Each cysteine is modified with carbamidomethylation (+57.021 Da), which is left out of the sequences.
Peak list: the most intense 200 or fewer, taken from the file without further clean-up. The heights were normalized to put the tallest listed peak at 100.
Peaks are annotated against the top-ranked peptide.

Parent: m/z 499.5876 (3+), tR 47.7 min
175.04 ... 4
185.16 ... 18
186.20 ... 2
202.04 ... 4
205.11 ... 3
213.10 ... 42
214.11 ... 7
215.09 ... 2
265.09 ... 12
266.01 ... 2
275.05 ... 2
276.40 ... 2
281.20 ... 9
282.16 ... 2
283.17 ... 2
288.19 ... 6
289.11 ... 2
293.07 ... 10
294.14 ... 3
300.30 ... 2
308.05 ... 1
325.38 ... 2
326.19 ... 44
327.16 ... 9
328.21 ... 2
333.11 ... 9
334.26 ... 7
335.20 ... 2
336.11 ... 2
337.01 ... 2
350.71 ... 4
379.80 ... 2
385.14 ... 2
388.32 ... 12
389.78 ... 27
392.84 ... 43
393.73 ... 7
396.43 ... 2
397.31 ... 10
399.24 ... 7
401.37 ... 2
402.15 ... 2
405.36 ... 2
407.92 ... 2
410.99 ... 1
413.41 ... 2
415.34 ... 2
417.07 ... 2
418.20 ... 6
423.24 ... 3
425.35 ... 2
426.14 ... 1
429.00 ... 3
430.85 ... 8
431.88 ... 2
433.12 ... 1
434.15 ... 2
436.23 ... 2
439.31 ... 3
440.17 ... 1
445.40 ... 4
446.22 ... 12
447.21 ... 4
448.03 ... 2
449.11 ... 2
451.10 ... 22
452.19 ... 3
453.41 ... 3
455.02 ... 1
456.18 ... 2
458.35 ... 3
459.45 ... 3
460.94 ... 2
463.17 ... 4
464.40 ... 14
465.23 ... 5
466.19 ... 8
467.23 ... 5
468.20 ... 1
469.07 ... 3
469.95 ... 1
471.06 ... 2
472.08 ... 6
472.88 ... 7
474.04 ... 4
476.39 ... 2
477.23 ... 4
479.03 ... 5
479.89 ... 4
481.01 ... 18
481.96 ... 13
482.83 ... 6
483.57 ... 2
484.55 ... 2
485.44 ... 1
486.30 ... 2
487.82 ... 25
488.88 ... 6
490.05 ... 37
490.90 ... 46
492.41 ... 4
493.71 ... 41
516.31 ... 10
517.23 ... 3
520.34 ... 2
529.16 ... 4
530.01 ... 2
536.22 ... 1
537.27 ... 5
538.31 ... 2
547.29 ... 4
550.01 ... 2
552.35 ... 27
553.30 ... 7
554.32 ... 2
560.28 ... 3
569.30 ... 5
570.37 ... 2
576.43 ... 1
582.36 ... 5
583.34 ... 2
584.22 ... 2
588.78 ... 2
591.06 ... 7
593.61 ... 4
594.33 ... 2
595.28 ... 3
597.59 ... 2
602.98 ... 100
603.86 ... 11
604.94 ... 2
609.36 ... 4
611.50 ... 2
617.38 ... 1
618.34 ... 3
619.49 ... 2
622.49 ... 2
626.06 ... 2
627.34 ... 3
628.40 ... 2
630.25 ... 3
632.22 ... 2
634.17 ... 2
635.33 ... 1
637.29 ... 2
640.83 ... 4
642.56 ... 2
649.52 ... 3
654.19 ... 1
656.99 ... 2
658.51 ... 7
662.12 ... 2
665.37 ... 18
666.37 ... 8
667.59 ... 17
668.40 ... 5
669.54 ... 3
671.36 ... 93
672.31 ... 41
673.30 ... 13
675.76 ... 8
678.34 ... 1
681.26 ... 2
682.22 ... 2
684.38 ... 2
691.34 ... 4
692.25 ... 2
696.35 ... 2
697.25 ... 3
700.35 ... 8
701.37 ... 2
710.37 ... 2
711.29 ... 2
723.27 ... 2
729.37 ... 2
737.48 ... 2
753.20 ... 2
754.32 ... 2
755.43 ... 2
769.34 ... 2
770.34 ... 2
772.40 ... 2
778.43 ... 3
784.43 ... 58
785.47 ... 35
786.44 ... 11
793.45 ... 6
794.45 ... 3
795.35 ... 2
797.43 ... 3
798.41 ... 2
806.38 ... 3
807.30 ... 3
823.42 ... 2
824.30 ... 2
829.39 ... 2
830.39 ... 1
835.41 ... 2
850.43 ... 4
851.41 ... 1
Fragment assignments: 481.01: b9^2; 493.71: p-H2O^3; 516.31: b10^2; 537.27: y4; 538.31: y4 13C; 569.30: b6; 570.37: b6 13C; 700.35: y5; 701.37: y5 13C; 797.43: b8
Shortlist: {"QGNVGIVEYAYQR": 0.90}
Modifications: none
Bonds covered: 4 of 12
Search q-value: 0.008

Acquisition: Proteins were cut into peptides with trypsin. The spectra were recorded with CID fragmentation. MS2 resolution: low (0.5 m/z tolerance).